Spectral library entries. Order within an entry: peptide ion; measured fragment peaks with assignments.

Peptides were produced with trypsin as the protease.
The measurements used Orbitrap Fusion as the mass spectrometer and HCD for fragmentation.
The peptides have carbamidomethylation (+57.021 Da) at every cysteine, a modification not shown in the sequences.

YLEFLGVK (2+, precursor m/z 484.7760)
110.071, 9
120.081, 35 (imm F)
126.091, 18
129.102, 20 (y1-H2O)
130.086, 9 (y1-NH3)
136.076, 100 (imm Y)
143.045, 8
143.118, 6
147.113, 18 (y1)
159.091, 13
170.060, 6
173.128, 8
173.463, 18
175.119, 14
185.165, 20
187.144, 15
199.180, 52
201.123, 20
227.175, 22
234.145, 7
249.160, 57 (a2)
258.145, 9
274.118, 26
277.154, 10 (b2)
288.203, 7
302.113, 9
303.203, 13 (y3)
329.193, 7
416.287, 8 (y4)
417.246, 8 (internal-FLGV)
486.428, 15
521.292, 9
532.272, 12
563.354, 10 (y5)
645.356, 21
668.361, 23
674.386, 7 (y6-H2O)
692.397, 48 (y6)
744.424, 54
805.480, 20 (y7)
Est. probability: 99%

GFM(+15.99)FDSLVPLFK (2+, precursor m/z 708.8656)
129.102, 14 (y1-H2O)
130.086, 8 (y1-NH3)
133.043, 7
133.086, 12
136.076, 20
147.113, 14 (y1)
159.092, 11
173.465, 15
175.119, 8
177.102, 24 (a2)
183.149, 13 (internal-PL-CO)
201.123, 27 (internal-SL)
205.097, 12 (b2)
211.144, 14 (internal-PL)
229.118, 6
235.144, 16
255.149, 8
263.139, 9
267.116, 10 (internal-FM(+15.99)-CO)
272.175, 29
288.134, 7 (b3-CH4SO)
294.181, 30 (y2)
295.111, 9 (internal-FM(+15.99))
300.171, 6
352.132, 18 (b3)
358.212, 11 (internal-PLF)
407.264, 6 (y3)
504.317, 100 (y4)
589.355, 7
603.385, 12 (y5)
702.437, 7
707.154, 10
732.438, 10
803.500, 10 (y7)
845.521, 8
916.548, 10
918.527, 10 (y8)
987.593, 7
1065.592, 14 (y9)
1116.634, 16
Est. probability: 99%